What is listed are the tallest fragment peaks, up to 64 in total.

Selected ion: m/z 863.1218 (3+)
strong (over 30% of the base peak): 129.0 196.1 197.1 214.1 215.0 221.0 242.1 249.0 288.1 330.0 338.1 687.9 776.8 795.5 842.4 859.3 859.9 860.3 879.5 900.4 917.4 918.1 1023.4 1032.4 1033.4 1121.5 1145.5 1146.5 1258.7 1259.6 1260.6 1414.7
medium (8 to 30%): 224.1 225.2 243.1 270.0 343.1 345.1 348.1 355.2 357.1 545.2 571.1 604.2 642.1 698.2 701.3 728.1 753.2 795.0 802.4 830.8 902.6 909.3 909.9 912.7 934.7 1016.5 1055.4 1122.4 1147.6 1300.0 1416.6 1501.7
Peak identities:
- y5, 545.2
- y6, 701.3
- y8, 917.4
- y9, 1032.4
- y10, 1145.5
- y11, 1258.7
- y13, 1414.7
- y14, 1501.7
- y15^2+, 802.4
- y16^2+, 859.9
- y17^2+, 909.3
- b2, 242.1
- b3, 355.2
- b5, 571.1
- b17^2+, 879.5
- b21^2+, 1121.5
- y1-18, 129.0
- b2-18, 224.1
- b3-17, 338.1
- a2, 214.1
- y9 M+1, 1033.4
- y11 M+1, 1259.6
First choice: QILESAEVDTSGVLLDSERPTVTK
Certainty: very high
Molecular formula: C110H187N29O42 | Theoretical neutral mass: 2586.3388 Da | Precursor mass error: +1.8 ppm | Cleavages seen: 16 of 23 | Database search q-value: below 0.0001 | Species: Trichodesmium erythraeum

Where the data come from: The material is from Trichodesmium erythraeum IMS101. Recorded for this sample: strain: IMS101. The digest was prepared with trypsin. Data acquired on Orbitrap Fusion. Fragment m/z values are accurate only to about 0.5.